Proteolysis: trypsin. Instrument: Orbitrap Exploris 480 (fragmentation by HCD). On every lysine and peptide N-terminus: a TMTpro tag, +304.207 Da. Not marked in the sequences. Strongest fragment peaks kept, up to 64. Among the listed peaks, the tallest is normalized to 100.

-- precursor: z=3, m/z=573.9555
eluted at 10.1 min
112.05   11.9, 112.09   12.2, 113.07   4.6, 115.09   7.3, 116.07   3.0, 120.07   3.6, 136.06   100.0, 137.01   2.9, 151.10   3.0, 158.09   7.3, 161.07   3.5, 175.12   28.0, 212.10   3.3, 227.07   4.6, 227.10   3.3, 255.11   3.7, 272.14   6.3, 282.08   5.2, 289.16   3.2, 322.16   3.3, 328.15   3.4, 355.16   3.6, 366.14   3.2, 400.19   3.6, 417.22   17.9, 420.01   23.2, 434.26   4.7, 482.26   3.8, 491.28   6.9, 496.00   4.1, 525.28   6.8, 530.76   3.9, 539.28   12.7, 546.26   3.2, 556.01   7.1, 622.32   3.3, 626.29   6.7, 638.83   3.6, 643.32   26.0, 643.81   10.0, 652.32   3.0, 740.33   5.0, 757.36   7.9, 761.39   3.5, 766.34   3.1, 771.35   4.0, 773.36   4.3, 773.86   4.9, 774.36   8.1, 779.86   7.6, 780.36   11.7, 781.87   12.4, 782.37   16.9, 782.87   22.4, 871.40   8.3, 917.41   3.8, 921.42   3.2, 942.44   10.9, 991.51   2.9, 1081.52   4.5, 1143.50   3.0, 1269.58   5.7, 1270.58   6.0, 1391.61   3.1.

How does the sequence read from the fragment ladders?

Precursor m/z 573.9555 at 3+ works out to 1718.845 Da neutral mass.

For the y series, read from the C-terminus and start from water plus a proton (19.018):
y1 175.12: +156.10 = R
y2 289.16: +114.04 = N
y3 417.22: +128.06 = Q
y4 546.26: +129.04 = E
y5 643.32: +97.06 = P
y6 757.36: +114.04 = N
y7 871.40: +114.04 = N
y8 942.44: +71.04 = A
End of the y ladder to MH+: 777.41 = unidentified residues

Starting from a proton (1.007), the b series reads from the N-terminus:
b1 434.26: +433.25 = E with the terminal +304.21
b2 491.28: +57.02 = G
b3 622.32: +131.04 = M

Between the cleavages of b 622.32 and y 942.44, by the precursor mass: 156.10 = R

Peptide matched to the spectrum: EGMRANNPEQNR, computed mass 1718.844 Da.

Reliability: 99%
Assignments: immonium R-NH3 at 112.09; y1-NH3 at 158.09; y1 at 175.12; y2-NH3 at 272.14; y2 at 289.16; y5²⁺ at 322.16; int(PEQ) at 355.16; y3-NH3 at 400.19; y3 at 417.22; b1 at 434.26; b6²⁺ at 482.26; b2 at 491.28; b7-NH3²⁺ at 530.76; b7²⁺ at 539.28; y4 at 546.26; b3 at 622.32; y5-NH3 at 626.29; y5 at 643.32; y11²⁺ at 643.81; b9²⁺ at 652.32; y6-NH3 at 740.33; y6 at 757.36; b4-NH3 at 761.39; y7 at 871.40; y8 at 942.44; y9-NH3 at 1081.52; y11-NH3 at 1269.58; y11-NH3 isotope at 1270.58